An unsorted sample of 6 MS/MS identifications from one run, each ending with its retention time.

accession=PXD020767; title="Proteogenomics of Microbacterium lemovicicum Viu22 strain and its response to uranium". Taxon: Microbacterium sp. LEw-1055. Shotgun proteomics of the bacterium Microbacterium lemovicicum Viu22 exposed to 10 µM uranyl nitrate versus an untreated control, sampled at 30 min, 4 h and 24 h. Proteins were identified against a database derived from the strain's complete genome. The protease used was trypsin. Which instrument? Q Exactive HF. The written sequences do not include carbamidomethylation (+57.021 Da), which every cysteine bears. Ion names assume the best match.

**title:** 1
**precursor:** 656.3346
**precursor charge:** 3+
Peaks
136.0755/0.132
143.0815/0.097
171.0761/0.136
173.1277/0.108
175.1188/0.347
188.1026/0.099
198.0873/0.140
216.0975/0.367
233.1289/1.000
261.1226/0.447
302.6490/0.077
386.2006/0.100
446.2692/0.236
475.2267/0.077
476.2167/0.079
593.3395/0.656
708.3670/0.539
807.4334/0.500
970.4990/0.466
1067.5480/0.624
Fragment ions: 175.1188 is y1 +R, 446.2692 is y4 +ASL, 593.3395 is y5 +F, 708.3670 is y6 +D, 807.4334 is y7 +V, 970.4990 is y8 +Y, 1067.5480 is y9 +P, 216.0975 is b2 +NT, 386.2006 is b4 +LG, 198.0873 is b2-H2O, 188.1026 is a2, 233.1289 is PY-CO internal, 261.1226 is PY internal, 136.0755 is imm. Y
Possible peptides:
- NTLGIDASGAPYVDFASLR | near certain
Retention time: 106.4 min

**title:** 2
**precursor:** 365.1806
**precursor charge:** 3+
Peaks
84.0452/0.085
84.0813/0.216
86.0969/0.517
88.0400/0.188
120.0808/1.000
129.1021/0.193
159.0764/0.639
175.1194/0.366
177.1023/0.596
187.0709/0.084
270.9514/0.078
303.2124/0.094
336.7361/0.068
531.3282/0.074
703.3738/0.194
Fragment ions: 175.1194 is y1 +R, 303.2124 is y2 +K, 531.3282 is y4 +EV, 703.3738 is y6 +GD, 187.0709 is b2 +DA, 88.0400 is a1, 159.0764 is a2, 84.0452 is imm. E-H2O, 84.0813 is imm. K-NH3, 120.0808 is imm. F
Possible peptides:
- DAGFGDEVKR | near certain
Retention time: 30.7 min

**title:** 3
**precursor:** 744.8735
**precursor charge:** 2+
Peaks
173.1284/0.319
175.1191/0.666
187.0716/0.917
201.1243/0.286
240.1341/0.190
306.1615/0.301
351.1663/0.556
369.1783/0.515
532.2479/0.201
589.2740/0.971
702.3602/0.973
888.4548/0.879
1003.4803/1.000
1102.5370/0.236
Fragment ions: 175.1191 is y1 +R, 306.1615 is y2 +M, 532.2479 is y4 +PE, 589.2740 is y5 +G, 702.3602 is y6 +L, 888.4548 is y8 +SV, 1003.4803 is y9 +D, 1102.5370 is y10 +V, 187.0716 is b2 +EG, 369.1783 is b4-H2O, 173.1284 is VT-CO internal, 201.1243 is VT internal
Possible peptides:
- EGVTVDSVLGPEMR | near certain
Retention time: 82.0 min

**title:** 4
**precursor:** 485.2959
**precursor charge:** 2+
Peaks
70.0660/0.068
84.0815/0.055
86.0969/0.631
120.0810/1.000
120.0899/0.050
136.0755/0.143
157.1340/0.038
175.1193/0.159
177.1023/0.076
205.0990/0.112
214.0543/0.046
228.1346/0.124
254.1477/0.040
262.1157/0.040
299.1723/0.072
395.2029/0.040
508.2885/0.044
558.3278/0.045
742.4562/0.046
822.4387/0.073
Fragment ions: 175.1193 is y1 +R, 742.4562 is y7, 228.1346 is b2 +LN, 299.1723 is b3 +A, 86.0969 is imm. L/I
Possible peptides:
- LNALQAALR | near certain
Retention time: 63.5 min

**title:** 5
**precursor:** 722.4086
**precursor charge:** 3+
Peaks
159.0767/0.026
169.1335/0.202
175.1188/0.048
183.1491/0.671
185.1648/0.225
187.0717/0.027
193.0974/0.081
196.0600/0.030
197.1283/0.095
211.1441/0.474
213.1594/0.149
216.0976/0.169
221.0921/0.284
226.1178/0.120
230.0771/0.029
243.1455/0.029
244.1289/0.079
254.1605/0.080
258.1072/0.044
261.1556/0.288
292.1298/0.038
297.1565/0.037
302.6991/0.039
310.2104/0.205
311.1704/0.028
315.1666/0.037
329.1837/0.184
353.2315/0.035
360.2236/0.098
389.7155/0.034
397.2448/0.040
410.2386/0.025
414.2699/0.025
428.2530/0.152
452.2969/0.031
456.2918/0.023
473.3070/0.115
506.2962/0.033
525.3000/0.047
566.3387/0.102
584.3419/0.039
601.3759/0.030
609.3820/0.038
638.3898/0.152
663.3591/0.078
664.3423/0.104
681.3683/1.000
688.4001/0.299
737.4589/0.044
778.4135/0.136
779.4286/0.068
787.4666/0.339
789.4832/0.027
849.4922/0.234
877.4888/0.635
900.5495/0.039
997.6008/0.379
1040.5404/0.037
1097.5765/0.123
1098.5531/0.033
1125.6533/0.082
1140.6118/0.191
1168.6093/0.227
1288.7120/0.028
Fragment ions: 261.1556 is y2 +NK, 360.2236 is y3 +V, 473.3070 is y4 +L, 688.4001 is y6 +SQ, 787.4666 is y7 +V, 900.5495 is y8 +I, 997.6008 is y9 +P, 1125.6533 is y11 +GA, 1288.7120 is y12 +Y, 254.1605 is b2 +RP, 353.2315 is b3 +V, 452.2969 is b4 +V, 566.3387 is b5 +N, 681.3683 is b6 +D, 778.4135 is b7 +P, 389.7155 is b7++, 877.4888 is b8 +V, 1040.5404 is b9 +Y, 1097.5765 is b10 +G, 1168.6093 is b11 +A, 243.1455 is y2-H2O, 244.1289 is y2-NH3, 584.3419 is y5-NH3, 663.3591 is b6-H2O, 664.3423 is b6-NH3, 849.4922 is a8, 1140.6118 is a11, 169.1335 is PV-CO internal, 183.1491 is PI-CO internal, 185.1648 is IV-CO internal, 193.0974 is YG-CO internal, 197.1283 is PV internal, 211.1441 is PI internal, 213.1594 is IV internal, 216.0976 is SQ internal, 221.0921 is YG internal, 226.1178 is GAP internal, 230.0771 is ND internal, 292.1298 is YGA internal, 297.1565 is VSQ-H2O internal, 310.2104 is PIV internal, 311.1704 is SQL-H2O internal, 315.1666 is VSQ internal, 329.1837 is SQL internal, 397.2448 is PIVS internal, 410.2386 is PVVN internal, 428.2530 is IVSQ internal, 525.3000 is PIVSQ internal, 638.3898 is PIVSQL internal
Possible peptides:
- RPVVNDPVYGAPIVSQLVNK | near certain
Retention time: 86.5 min

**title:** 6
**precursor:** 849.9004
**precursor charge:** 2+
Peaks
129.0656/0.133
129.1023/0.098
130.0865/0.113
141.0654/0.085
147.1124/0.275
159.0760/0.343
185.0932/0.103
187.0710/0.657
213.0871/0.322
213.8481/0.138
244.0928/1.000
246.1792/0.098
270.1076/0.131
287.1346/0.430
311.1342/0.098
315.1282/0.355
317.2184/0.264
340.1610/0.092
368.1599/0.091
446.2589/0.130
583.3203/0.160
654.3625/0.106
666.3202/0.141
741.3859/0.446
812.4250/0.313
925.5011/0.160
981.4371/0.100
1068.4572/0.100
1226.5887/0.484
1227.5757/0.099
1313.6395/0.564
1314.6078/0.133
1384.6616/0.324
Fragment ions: 147.1124 is y1 +K, 246.1792 is y2 +V, 317.2184 is y3 +A, 446.2589 is y4 +E, 583.3203 is y5 +H, 654.3625 is y6 +A, 741.3859 is y7 +S, 812.4250 is y8 +A, 925.5011 is y9 +L, 1226.5887 is y12 +GDE, 1313.6395 is y13 +S, 1384.6616 is y14 +A, 187.0710 is b2 +GE, 244.0928 is b3 +G, 315.1282 is b4 +A, 129.1023 is y1-H2O, 130.0865 is y1-NH3, 368.1599 is b5-H2O, 159.0760 is a2, 287.1346 is a4, 129.0656 is GA internal
Possible peptides:
- GEGAASGDELASAHEAVK | near certain
Retention time: 34.9 min